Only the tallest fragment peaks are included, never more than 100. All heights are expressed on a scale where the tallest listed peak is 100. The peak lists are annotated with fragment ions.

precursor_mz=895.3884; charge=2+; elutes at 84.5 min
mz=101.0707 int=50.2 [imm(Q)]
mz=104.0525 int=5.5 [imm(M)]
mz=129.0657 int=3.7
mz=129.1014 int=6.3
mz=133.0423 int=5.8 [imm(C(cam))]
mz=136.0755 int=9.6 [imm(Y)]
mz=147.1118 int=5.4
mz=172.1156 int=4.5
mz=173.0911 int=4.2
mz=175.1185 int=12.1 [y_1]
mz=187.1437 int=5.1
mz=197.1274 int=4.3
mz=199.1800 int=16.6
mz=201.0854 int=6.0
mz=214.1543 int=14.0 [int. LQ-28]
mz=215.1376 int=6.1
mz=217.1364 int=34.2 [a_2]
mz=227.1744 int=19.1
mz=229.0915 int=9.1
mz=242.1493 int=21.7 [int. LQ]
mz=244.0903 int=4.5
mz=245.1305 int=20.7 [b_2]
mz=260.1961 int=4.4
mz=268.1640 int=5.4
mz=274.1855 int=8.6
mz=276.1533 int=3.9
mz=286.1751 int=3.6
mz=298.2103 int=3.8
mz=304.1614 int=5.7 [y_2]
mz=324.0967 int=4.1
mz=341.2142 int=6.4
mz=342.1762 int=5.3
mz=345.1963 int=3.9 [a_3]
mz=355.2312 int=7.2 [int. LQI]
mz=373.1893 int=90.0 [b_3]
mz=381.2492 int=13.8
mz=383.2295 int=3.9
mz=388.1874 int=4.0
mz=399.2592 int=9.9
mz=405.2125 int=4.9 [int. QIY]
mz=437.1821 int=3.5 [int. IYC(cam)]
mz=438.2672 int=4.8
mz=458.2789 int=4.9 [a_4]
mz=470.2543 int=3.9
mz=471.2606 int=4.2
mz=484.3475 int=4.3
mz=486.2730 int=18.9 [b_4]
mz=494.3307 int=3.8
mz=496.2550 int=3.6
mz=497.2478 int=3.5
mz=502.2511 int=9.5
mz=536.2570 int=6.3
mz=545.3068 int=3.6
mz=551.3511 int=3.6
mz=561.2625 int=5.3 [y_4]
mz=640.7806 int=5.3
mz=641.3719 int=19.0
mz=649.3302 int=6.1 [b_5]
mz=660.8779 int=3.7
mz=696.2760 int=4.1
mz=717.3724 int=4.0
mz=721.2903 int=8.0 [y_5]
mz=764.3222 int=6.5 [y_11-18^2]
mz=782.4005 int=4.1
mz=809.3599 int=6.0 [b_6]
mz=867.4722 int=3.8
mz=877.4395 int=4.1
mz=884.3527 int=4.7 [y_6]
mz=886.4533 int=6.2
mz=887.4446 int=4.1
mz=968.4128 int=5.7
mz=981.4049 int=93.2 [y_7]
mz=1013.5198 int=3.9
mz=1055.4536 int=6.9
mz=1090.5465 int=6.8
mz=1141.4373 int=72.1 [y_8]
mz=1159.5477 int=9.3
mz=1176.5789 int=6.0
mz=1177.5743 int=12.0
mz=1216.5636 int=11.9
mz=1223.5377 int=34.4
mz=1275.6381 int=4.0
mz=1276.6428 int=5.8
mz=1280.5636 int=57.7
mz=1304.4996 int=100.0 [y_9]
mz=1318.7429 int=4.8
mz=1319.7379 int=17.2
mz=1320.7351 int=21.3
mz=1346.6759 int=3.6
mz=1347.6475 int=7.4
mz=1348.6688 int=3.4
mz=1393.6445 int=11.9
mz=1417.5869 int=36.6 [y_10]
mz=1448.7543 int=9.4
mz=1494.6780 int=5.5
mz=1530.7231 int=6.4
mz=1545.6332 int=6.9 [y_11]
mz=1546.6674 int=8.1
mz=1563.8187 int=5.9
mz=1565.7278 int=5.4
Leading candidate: MLQIYC(cam)PYC(cam)QEER (99%)
Intensity explained: 54%
Bond coverage: 10 of 12
Protein match: Sarcosine oxidase delta subunit (soxD1, Q1MBS0)
Species: Rhizobium johnstonii
Observed mass: 1788.762 Da

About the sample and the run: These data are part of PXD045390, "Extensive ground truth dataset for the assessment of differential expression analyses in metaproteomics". The protein sample was treated with trypsin for digestion. The mass spectrometer used was Orbitrap Exploris 480, with HCD as the fragmentation method.